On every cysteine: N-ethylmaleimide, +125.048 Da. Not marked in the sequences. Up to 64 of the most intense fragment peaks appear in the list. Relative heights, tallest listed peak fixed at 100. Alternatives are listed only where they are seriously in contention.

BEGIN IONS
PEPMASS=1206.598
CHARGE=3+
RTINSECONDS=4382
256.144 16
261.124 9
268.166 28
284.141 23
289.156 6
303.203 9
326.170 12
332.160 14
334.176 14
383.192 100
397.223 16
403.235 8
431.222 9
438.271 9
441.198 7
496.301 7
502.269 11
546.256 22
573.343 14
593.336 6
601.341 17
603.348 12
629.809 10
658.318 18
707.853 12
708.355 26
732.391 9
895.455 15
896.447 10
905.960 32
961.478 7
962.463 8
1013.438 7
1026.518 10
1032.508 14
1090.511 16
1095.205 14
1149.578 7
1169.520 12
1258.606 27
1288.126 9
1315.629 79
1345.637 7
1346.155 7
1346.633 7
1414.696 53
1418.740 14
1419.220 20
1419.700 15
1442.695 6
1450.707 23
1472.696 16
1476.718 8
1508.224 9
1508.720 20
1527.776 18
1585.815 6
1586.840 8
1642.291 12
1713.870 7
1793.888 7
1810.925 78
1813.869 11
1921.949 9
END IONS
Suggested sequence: GIYPAVDPLDSTSTM[Oxidation]LQPWIVGPEHYETAQGVK via the M+2 peak
Probability: 0.99
Modified residues: oxidation on M15
Explained intensity: 77%
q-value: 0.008
Precursor neutral mass: 3616.772 Da (M+2 peak)
Residues whose order the peaks leave open: G1-Y3, P8-L9, S11-M15, L16-Q17, P23-E24, T28-Q30, G31-K33
Peak identities: 303.203 y3, 603.348 y6, 732.391 y7, 895.455 y8, 1032.508 y9, 1258.606 y11, 629.809 y11^2, 1315.629 y12, 658.318 y12^2, 1414.696 y13, 707.853 y13^2, 1527.776 y14, 1713.870 y15, 1810.925 y16, 905.960 y16^2, 1026.518 y18^2, 1288.126 y23^2, 1345.637 y24^2, 1450.707 y26^2, 1508.224 y27^2, 334.176 b3, 431.222 b4, 502.269 b5, 601.341 b6, 1442.695 b26^2, 1793.888 y16-NH3, 1921.949 y17-NH3, 961.478 y17-NH3^2, 403.235 a4, 573.343 a6, 256.144 int. PW-CO, 261.124 int. YP, 268.166 int. PAV, 284.141 int. PW, 326.170 int. DPL, 332.160 int. YPA, 383.192 int. PAVD, 397.223 int. PWI, 441.198 int. DPLD, 708.355 y13^2 13C, 1508.720 y27^2 13C

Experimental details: Proteolytic enzyme: trypsin. The measurements used Q Exactive HF as the mass spectrometer and HCD for fragmentation.